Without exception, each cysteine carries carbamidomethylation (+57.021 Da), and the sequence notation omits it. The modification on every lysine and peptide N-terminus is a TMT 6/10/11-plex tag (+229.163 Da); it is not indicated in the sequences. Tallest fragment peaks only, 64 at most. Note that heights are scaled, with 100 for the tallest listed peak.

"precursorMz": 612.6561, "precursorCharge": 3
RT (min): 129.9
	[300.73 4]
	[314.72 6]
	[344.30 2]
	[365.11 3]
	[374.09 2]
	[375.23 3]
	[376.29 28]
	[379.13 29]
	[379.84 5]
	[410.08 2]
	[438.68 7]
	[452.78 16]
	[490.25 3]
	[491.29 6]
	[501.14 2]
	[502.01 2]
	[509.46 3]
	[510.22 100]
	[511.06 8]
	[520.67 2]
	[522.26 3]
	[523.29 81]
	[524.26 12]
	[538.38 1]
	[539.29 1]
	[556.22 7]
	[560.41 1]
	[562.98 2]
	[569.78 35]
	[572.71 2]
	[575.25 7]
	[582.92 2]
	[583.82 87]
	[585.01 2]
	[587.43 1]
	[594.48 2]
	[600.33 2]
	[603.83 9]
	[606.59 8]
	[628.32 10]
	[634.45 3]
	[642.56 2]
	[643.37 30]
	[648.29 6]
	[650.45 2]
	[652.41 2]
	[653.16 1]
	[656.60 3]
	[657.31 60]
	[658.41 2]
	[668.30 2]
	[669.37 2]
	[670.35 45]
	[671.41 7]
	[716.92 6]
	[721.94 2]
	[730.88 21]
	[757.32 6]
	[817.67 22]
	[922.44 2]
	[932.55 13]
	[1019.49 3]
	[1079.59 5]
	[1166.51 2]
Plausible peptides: {"NFHEFDFFFK": "99%"}
Chemical formula: C86[13C]8H124N16[15N]2O20
Theoretical neutral mass: 1834.9448 Da
Precursor error: +0.9 ppm
Bonds covered: 8 of 9
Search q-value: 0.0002
Protein match: UPF0652 protein (PAPYR_5856, A0ABQ8UL75)
Neutral mass: 1834.946 Da
What each peak is: 314.72 is b3 2+; 376.29 is y1; 379.13 is b4 2+; 452.78 is b5 2+; 491.29 is b2; 510.22 is b6 2+; 523.29 is y2; 524.26 is y2 isotope; 583.82 is b7 2+; 628.32 is b3; 648.29 is b8-H2O 2+; 652.41 is y3-H2O; 657.31 is b8 2+; 670.35 is y3; 671.41 is y3 isotope; 721.94 is b9-H2O 2+; 730.88 is b9 2+; 757.32 is b4; 817.67 is y4; 932.55 is y5; 1019.49 is b6; 1079.59 is y6; 1166.51 is b7

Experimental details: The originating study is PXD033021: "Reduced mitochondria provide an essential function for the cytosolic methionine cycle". The sample derives from Paratrimastix pyriformis. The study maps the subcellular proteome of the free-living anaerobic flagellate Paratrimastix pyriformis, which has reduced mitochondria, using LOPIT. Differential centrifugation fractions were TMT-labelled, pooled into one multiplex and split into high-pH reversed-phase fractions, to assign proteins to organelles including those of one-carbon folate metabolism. Sample details: material: cells; tmt channels: differential centrifugation subcellular fractions (LOPIT). The protease used was trypsin. Note that the data were acquired on Orbitrap Fusion with CID fragmentation. Fragments were measured at unit resolution, so match them within 0.5 m/z.